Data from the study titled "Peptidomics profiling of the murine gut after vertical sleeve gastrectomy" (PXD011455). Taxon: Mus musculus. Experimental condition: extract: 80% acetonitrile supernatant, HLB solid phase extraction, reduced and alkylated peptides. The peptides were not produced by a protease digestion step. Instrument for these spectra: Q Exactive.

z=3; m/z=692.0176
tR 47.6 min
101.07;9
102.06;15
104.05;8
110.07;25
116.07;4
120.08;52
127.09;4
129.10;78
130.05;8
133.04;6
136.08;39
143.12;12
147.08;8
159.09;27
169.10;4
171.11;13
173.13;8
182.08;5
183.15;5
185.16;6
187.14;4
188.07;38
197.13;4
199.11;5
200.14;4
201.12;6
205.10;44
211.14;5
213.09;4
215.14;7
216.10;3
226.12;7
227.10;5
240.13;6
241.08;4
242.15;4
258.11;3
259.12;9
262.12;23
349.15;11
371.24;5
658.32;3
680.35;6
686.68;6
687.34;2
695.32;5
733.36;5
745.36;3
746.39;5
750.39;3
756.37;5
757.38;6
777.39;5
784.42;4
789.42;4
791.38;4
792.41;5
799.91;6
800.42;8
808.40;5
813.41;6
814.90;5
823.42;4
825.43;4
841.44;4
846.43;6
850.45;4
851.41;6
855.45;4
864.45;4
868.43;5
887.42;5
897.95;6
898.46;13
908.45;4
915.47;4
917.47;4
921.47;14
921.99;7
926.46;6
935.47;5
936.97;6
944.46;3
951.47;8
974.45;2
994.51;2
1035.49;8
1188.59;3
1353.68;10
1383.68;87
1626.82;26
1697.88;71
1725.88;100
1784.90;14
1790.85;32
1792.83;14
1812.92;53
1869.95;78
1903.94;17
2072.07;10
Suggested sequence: VALPRSC[+57.0215]PSAGTRC[+57.0215]LVSGW, probability 0.99
Calculated mass: 2073.0248 Da | Share of listed intensity explained: 45% | Backbone bonds with an ion: 9 of 18 | Source protein: trypsin (Prss3b, Q9CPN9) | Protein positions: 127-145 | Organism: Mus musculus
Explained peaks:
immonium C(cam) 133.04
a2 143.12
immonium W 159.09
b2 171.11
y1 205.10
internal SAG 216.10
y2 262.12
y3 349.15
b14^2 757.38
b7 784.42
b8-NH3 864.45
y16-NH3^2 887.42
b17-H2O^2 897.95
b17-NH3^2 898.46
b18-H2O^2 926.46
b18^2 935.47
b9-NH3 951.47
y9 1035.49
b15 1626.82
a16 1697.88
b16 1725.88
y16 1790.85
b17 1812.92
b18 1869.95
y17 1903.94